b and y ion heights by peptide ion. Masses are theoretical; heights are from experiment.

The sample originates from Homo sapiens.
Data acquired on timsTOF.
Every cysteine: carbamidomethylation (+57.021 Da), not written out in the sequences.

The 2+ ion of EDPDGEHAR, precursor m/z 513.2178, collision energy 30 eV
245.077	32	b2
246.156	23	y2
383.215	100	y3
512.258	18	y4
569.279	52	y5
643.221	18	b6
684.306	90	y6
780.279	9	b7
781.359	61	y7
851.317	32	b8
896.386	12	y8

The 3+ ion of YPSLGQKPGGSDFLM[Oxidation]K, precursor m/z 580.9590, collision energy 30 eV
261.123	30	b2
294.148	78	y2
348.155	60	b3
484.231	45	y9 2+
518.261	18	b5
548.279	100	y10 2+
554.301	43	y4
640.819	69	y12 2+
646.320	94	b6
667.822	69	b13 2+
724.364	70	b14 2+
740.877	83	y14 2+
756.360	60	y6
774.414	33	b7
789.403	73	y15 2+
870.403	27	y8
967.455	55	y9

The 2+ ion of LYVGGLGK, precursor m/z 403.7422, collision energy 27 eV
204.134	80	y2
277.155	95	b2
317.218	79	y3
374.240	53	y4
431.261	100	y5
530.330	74	y6